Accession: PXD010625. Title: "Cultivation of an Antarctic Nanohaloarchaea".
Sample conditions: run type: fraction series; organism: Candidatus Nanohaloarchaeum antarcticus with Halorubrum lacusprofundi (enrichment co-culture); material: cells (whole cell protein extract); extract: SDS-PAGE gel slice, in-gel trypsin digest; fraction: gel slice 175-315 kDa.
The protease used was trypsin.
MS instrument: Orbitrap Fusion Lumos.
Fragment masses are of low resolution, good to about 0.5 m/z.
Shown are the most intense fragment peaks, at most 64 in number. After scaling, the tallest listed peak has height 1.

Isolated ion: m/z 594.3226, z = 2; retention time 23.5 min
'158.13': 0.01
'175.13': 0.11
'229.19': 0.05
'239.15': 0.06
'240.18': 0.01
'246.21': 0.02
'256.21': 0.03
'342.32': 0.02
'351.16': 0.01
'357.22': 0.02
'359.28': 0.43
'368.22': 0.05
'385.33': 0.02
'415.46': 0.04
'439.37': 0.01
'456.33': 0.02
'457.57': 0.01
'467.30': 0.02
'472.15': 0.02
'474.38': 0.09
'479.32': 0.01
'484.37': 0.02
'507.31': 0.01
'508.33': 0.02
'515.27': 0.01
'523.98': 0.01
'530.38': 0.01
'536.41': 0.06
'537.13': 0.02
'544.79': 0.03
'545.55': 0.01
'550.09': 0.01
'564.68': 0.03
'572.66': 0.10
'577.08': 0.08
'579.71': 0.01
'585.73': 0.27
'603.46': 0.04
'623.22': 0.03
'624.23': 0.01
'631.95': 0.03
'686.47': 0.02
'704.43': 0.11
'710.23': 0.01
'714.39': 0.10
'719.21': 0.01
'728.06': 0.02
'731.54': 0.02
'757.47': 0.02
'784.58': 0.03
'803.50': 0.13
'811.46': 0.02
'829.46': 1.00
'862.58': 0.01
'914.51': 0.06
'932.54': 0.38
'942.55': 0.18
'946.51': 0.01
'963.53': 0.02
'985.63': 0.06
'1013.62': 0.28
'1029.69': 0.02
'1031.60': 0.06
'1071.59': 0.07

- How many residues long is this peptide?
  10 residues in total.

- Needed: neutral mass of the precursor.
  1186.631 Da, from (m/z − 1.00728) × 2.

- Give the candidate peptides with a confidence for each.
  VREVTEDIAR (99%)

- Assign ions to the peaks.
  [(829.46, "b7"), (359.28, "y3"), (932.54, "y8"), (1013.62, "b9"), (942.55, "b8"), (803.50, "y7"), (175.13, "y1"), (704.43, "y6"), (714.39, "b6"), (474.38, "y4"), (1071.59, "y9-NH3"), (914.51, "y8-H2O"), (985.63, "a9"), (239.15, "b2-NH3"), (368.22, "b3-NH3"), (229.19, "y2-NH3"), (603.46, "y5"), (256.21, "b2"), (544.79, "y9^2"), (484.37, "b4"), (467.30, "b4-NH3"), (246.21, "y2")]

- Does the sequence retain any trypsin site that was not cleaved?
  Missed cleavages: 1; C-terminal to R2.

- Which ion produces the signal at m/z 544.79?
  Assignment for m/z 544.79: y9^2, i.e. the last 9 residues (REVTEDIAR), charge 2+.

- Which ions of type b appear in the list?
  b2, b4, b6, b7, b8 and b9.